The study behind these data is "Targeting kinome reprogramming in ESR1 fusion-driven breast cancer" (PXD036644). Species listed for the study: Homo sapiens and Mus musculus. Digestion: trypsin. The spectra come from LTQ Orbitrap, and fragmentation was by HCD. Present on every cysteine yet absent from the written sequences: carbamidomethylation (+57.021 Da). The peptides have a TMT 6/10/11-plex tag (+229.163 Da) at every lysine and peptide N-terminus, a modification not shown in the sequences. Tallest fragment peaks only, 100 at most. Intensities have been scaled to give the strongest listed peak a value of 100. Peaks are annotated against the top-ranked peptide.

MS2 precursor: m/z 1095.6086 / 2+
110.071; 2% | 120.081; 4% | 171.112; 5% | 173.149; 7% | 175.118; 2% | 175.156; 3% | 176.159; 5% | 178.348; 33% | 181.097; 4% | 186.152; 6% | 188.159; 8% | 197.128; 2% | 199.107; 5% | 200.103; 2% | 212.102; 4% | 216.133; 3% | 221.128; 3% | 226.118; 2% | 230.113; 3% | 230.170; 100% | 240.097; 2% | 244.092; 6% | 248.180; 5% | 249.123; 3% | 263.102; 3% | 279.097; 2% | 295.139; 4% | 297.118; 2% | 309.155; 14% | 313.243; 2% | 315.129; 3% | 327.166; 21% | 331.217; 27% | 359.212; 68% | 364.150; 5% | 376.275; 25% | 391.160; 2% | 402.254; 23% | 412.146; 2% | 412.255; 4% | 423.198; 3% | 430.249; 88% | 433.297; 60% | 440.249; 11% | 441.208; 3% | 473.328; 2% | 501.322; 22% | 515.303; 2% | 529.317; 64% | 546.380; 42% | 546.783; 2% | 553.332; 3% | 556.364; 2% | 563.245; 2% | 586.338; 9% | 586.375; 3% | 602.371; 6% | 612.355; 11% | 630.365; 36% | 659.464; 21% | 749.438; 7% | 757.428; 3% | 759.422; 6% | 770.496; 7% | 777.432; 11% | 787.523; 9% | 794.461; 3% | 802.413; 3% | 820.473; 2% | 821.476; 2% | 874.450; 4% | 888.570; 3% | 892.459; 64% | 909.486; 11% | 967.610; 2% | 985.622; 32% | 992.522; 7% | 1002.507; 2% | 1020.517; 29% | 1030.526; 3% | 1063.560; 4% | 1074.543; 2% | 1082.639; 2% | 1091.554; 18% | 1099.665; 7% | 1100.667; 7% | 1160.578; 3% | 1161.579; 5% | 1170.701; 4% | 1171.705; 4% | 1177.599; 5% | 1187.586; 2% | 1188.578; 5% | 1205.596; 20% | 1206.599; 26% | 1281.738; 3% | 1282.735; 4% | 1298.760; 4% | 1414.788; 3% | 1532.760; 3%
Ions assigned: imm F at 120.081, int AV at 171.112, int PT-18 at 181.097, int PT at 199.107, int QA at 200.103, int NP at 212.102, int TF-28 at 221.128, int TQ at 230.113, cleaved tag at 230.170, int DQ at 244.092, int TF at 249.123, int FD at 263.102, int PTQ-18 at 309.155, int DQA at 315.129, int PTQ at 327.166, a1 at 331.217, b1 at 359.212, int TFD at 364.150, y1 at 376.275, int FDQ at 391.160, a2 at 402.254, int QILG at 412.255, b2 at 430.249, y2 at 433.297, int PTQI at 440.249, int NPTQ at 441.208, a3 at 501.322, b3 at 529.317, y3 at 546.380, int PTQIL at 553.332, a4 at 602.371, b4-18 at 612.355, b4 at 630.365, y4 at 659.464, a5 at 749.438, b5-18 at 759.422, y5-17 at 770.496, b5 at 777.432, y5 at 787.523, b6-18 at 874.450, y6 at 888.570, b6 at 892.459, y7-18 at 967.610, y7 at 985.622, a7 at 992.522, b7-18 at 1002.507, b7 at 1020.517, a8 at 1063.560, y8-17 at 1082.639, b8 at 1091.554, y8 at 1099.665, y8 isotope at 1100.667, y9 at 1170.701, y9 isotope at 1171.705, a9 at 1177.599, b9-18 at 1187.586, b9-17 at 1188.578, b9 at 1205.596, b9 isotope at 1206.599, y10-17 at 1281.738, y10-17 isotope at 1282.735, y10 at 1298.760
Possible identities: {"EAVTFDQANPTQILGK": "99%"}
Chemical formula: C92[13C]8H162N22[15N]2O30 | Theoretical neutral mass: 2189.2098 Da | Mass error: -3.3 ppm | Matched intensity: 86% | Bonds covered: 15 of 15 | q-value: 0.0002 | Source protein: Phospholipase A-2-activating protein (PLAA, Q9Y263) | Species: Homo sapiens | Order not shown by the fragments: none